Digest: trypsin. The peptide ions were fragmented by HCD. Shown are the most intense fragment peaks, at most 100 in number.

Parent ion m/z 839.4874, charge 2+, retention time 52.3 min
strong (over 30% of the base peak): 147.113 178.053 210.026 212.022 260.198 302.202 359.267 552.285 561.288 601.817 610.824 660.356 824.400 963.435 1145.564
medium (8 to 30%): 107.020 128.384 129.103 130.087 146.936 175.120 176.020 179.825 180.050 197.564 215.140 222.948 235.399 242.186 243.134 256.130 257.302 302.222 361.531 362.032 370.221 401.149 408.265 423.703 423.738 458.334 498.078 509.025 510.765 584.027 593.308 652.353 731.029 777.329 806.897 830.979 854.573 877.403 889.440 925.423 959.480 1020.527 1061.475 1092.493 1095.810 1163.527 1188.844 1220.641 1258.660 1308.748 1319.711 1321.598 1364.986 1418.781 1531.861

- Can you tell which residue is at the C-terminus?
  Lysine, K.

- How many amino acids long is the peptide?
  Its length is 15 residues.

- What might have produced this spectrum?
  RNVPQNDPVTVVVLK, probability 0.99

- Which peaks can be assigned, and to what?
  129.103 [y1-H2O] | 130.087 [y1-NH3] | 147.113 [y1] | 242.186 [y2-H2O] | 260.198 [y2] | 359.267 [y3] | 370.221 [b3] | 458.334 [y4] | 510.765 [b9++] | 552.285 [b10-H2O++] | 561.288 [b10++] | 601.817 [b11-H2O++] | 610.824 [b11++] | 660.356 [b12++] | 824.400 [b7] | 830.979 [p-NH3++] | 854.573 [y8] | 1020.527 [b9] | 1220.641 [b11] | 1308.748 [y12] | 1319.711 [b12] | 1418.781 [b13] | 1531.861 [b14]